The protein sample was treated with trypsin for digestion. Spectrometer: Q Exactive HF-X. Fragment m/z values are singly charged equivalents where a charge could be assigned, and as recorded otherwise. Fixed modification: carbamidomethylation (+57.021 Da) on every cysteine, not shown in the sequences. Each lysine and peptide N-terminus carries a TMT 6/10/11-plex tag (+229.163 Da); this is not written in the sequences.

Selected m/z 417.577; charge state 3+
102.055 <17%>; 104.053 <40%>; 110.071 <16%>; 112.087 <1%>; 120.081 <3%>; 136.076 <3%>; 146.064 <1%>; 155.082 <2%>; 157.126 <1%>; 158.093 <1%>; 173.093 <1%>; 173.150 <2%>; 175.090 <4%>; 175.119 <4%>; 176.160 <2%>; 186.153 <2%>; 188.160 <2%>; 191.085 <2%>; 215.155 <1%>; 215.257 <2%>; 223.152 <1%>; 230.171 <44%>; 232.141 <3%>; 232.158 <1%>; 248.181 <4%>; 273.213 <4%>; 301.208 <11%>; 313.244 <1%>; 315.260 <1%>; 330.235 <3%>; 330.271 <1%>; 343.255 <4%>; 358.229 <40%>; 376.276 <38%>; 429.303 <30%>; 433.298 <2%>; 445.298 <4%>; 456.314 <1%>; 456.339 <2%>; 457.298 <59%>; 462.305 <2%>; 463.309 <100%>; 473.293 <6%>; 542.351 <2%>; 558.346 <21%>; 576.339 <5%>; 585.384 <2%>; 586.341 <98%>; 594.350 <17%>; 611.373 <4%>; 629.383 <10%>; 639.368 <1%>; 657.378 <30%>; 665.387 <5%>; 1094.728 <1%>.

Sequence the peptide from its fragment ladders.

The precursor appears at m/z 417.577 with charge 3+; its neutral mass is 1249.709 Da.

y series | from C-terminus | start H2O + H+ (19.018):
y1 376.276: +357.258 = K(+229.16)
y2 463.309: +87.033 = S
y3 594.350: +131.041 = M
y4 665.387: +71.037 = A
From: last y ion; to: whole peptide (MH+); difference: 585.33 = unidentified residues

From the N-terminus, the b series, with one proton (1.007) as its origin:
b1 301.208: +300.201 = A with the terminal +229.16
b2 358.229: +57.021 = G
b3 457.298: +99.069 = V
b4 586.341: +129.043 = E
b5 657.378: +71.037 = A
Taking water and the last b ion from MH+ leaves 575.33 = unidentified residues

The peptide assignment is AGVEAMSK, for which the calculated mass is 1249.711 Da.

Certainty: 0.99
Ion assignments: imm(E) at 102.06; imm(M) at 104.05; y(2)-H2O^2 at 223.15; whole tag at 230.17; y(2)^2 at 232.16; a(1) at 273.21; b(1) at 301.21; a(2) at 330.24; b(2) at 358.23; y(1) at 376.28; a(3) at 429.30; y(2)-H2O at 445.30; b(3) at 457.30; y(2) at 463.31; a(4) at 558.35; y(3)-H2O at 576.34; b(4) at 586.34; y(3) at 594.35; a(5) at 629.38; b(5)-H2O at 639.37; b(5) at 657.38; y(4) at 665.39